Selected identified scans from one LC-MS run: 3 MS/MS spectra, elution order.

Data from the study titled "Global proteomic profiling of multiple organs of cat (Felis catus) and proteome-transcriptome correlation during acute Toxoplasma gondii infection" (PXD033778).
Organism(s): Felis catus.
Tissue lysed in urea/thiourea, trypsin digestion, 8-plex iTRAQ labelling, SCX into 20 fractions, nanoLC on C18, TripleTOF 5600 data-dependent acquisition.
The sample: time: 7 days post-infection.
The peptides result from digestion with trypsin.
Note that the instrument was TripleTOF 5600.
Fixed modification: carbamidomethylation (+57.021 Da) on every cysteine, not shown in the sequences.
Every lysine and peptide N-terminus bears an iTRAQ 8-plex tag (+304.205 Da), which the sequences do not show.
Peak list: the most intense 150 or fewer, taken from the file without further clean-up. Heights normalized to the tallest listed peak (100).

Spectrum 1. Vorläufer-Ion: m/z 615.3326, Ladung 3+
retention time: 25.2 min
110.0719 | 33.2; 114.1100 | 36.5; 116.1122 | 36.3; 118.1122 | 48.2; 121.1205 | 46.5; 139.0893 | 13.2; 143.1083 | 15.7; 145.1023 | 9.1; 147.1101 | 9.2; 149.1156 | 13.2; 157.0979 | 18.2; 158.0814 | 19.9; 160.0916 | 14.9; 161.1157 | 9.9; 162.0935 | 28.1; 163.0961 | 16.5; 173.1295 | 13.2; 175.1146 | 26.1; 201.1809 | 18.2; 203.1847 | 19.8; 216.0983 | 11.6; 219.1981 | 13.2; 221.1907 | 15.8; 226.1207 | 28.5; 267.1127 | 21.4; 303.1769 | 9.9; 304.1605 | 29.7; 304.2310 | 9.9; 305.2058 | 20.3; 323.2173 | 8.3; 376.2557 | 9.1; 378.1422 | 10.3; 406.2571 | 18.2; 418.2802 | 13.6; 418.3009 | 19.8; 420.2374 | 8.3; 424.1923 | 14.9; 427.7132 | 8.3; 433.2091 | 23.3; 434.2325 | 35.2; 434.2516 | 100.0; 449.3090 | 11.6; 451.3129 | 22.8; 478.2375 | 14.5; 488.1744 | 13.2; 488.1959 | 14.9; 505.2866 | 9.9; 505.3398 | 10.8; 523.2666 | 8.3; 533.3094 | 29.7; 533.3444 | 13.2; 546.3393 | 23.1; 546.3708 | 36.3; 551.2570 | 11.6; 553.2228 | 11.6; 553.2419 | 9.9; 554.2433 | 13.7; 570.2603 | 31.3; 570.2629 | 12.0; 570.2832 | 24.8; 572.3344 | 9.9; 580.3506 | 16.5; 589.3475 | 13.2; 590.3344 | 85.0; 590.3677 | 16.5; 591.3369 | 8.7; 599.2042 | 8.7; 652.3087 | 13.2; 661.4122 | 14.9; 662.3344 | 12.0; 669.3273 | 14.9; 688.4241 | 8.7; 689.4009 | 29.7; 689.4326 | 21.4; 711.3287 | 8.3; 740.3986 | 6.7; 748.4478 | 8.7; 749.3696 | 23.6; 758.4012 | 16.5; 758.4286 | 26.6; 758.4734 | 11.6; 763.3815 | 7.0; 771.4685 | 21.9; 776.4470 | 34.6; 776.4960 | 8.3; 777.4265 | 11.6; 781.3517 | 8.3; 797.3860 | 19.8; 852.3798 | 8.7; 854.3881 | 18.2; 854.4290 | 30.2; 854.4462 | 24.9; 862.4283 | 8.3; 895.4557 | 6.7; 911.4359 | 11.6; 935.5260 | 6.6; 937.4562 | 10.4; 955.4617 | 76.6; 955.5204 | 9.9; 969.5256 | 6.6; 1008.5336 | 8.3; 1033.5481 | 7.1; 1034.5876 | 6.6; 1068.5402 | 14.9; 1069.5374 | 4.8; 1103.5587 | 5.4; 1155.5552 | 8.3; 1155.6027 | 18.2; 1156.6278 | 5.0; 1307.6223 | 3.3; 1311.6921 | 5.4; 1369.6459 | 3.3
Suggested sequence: EVGVSITGGAVHEER, probability 99%
Chemical formula: C71[13C]7H130N23[15N]O27 | Precursor mass error: +0.9 ppm
Peaks accounted for: 304.1605 -> y2, 433.2091 -> y3, 570.2629 -> y4, 669.3273 -> y5, 797.3860 -> y7, 427.7132 -> y8++, 955.4617 -> y9, 478.2375 -> y9++, 1068.5402 -> y10, 1155.5552 -> y11, 434.2516 -> b1, 590.3344 -> b3, 689.4009 -> b4, 776.4470 -> b5, 553.2419 -> y4-NH3, 652.3087 -> y5-NH3, 937.4562 -> y9-H2O, 572.3344 -> b3-H2O, 758.4286 -> b5-H2O, 406.2571 -> a1, 661.4122 -> a4, 748.4478 -> a5, 216.0983 -> internal-TGG, 110.0719 -> immonium H, 114.1100 -> tag reporter, 116.1122 -> tag reporter, 118.1122 -> tag reporter, 121.1205 -> tag reporter, 591.3369 -> b3 M+1, 1069.5374 -> y10 M+1

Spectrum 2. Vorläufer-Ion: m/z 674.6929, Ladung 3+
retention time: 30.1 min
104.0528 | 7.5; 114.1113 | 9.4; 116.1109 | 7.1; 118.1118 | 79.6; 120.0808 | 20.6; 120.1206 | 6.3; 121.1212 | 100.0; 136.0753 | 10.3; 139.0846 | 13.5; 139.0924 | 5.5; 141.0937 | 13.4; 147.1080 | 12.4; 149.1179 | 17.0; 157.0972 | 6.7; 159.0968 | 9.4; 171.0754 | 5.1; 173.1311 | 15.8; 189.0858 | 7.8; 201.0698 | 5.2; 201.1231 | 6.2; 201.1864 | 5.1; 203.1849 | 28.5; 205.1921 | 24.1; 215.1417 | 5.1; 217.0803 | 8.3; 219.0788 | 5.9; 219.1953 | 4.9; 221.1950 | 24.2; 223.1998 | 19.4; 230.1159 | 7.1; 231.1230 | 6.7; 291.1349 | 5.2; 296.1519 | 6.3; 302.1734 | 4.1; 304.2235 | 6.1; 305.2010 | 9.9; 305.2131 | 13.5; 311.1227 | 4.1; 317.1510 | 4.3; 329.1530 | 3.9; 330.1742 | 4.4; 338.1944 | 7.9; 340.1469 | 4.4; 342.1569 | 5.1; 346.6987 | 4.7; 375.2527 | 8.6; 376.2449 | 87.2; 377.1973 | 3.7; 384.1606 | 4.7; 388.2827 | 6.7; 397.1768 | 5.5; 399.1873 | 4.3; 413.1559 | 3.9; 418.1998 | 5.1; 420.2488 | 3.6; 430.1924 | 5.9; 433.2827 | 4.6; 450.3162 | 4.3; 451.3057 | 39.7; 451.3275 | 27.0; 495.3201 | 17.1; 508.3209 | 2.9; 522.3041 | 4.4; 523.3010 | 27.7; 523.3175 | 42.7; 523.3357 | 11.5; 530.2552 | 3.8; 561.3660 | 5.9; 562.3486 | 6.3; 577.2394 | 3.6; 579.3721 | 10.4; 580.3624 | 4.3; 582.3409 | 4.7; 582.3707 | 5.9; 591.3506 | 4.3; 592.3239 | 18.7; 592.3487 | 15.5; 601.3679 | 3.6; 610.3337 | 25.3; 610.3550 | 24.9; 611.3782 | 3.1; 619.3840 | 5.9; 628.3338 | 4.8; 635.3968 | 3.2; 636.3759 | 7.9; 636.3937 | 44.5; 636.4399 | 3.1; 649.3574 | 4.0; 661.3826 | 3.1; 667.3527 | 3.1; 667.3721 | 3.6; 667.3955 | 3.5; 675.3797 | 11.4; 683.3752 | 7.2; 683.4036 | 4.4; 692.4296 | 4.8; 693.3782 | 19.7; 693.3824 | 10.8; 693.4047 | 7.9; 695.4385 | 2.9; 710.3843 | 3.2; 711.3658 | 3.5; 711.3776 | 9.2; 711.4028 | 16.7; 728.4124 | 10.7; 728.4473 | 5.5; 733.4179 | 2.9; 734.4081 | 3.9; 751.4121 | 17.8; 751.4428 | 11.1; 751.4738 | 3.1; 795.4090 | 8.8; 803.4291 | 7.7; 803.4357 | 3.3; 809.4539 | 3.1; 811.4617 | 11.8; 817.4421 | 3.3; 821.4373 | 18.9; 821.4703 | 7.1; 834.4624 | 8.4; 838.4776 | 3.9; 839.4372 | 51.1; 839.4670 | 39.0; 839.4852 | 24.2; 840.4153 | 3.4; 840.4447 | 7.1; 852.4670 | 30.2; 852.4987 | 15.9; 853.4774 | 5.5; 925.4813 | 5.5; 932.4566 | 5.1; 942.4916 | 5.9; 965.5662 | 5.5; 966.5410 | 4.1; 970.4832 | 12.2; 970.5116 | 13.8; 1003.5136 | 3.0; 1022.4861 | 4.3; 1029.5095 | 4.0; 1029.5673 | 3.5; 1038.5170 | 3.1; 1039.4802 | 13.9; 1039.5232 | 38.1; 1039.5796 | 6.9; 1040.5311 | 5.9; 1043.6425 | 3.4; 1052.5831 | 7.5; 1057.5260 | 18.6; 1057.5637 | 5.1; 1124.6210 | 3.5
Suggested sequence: AFSTQMSITDGQK, probability 99%
Chemical formula: C73[13C]14H144N22[15N]2O28S | Precursor mass error: -7.1 ppm
Peaks accounted for: 579.3721 -> y2, 636.3937 -> y3, 751.4121 -> y4, 852.4670 -> y5, 965.5662 -> y6, 1052.5831 -> y7, 592.3239 -> y8++, 376.2449 -> b1, 523.3175 -> b2, 610.3550 -> b3, 711.4028 -> b4, 839.4670 -> b5, 970.4832 -> b6, 1057.5260 -> b7, 561.3660 -> y2-H2O, 562.3486 -> y2-NH3, 619.3840 -> y3-NH3, 733.4179 -> y4-H2O, 734.4081 -> y4-NH3, 834.4624 -> y5-H2O, 592.3487 -> b3-H2O, 693.3824 -> b4-H2O, 821.4373 -> b5-H2O, 1039.5232 -> b7-H2O, 495.3201 -> a2, 683.4036 -> a4, 811.4617 -> a5, 942.4916 -> a6, 104.0528 -> immonium M, 305.2131 -> tag ion, 114.1113 -> tag reporter, 116.1109 -> tag reporter, 118.1118 -> tag reporter, 120.1206 -> tag reporter, 121.1212 -> tag reporter, 853.4774 -> y5 M+1, 1040.5311 -> b7-H2O M+1

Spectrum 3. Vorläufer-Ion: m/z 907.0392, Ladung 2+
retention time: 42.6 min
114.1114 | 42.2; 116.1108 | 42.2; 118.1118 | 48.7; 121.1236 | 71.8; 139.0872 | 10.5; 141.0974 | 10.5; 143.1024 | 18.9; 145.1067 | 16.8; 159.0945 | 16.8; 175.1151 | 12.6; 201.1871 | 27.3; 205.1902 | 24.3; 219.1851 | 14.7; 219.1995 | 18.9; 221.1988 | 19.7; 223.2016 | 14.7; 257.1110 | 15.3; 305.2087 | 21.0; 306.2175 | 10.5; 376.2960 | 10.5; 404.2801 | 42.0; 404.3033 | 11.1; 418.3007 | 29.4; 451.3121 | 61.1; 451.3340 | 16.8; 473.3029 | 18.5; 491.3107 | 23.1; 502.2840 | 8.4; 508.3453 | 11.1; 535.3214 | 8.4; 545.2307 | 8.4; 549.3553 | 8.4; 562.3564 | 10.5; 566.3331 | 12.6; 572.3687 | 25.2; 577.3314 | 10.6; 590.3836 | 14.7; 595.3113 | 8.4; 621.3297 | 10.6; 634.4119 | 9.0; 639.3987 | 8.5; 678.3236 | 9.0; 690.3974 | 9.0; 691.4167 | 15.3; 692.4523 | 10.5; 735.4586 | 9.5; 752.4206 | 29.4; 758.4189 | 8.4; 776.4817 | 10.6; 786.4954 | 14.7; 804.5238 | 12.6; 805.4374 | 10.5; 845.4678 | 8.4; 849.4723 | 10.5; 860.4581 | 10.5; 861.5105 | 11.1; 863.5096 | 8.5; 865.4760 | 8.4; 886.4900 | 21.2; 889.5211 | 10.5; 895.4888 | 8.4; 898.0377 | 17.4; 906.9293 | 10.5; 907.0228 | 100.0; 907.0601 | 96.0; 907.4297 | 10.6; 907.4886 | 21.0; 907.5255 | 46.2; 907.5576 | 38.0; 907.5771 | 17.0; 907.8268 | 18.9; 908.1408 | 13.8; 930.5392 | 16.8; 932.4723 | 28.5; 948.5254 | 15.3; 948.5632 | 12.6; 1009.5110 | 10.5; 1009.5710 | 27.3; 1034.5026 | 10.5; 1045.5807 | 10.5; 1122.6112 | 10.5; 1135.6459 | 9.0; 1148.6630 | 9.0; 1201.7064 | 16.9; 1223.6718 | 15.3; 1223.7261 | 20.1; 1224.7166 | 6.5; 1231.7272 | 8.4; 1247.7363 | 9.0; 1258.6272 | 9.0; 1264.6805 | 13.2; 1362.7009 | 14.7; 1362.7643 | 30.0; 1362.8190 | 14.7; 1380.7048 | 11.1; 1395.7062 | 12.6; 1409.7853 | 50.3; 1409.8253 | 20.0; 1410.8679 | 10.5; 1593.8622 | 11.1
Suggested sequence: VSVTLGSIWDK, probability 99%
Chemical formula: C69[13C]14H137N19[15N]2O23 | Precursor mass error: +1.8 ppm
Peaks accounted for: 451.3121 -> y1, 566.3331 -> y2, 752.4206 -> y3, 1009.5710 -> y6, 1223.6718 -> y8, 1409.7853 -> y10, 404.2801 -> b1, 491.3107 -> b2, 590.3836 -> b3, 691.4167 -> b4, 804.5238 -> b5, 948.5632 -> b7, 1247.7363 -> b9, 1362.7643 -> b10, 473.3029 -> b2-H2O, 572.3687 -> b3-H2O, 786.4954 -> b5-H2O, 930.5392 -> b7-H2O, 898.0377 -> parent-H2O++, 159.0945 -> immonium W, 305.2087 -> tag ion, 114.1114 -> tag reporter, 116.1108 -> tag reporter, 118.1118 -> tag reporter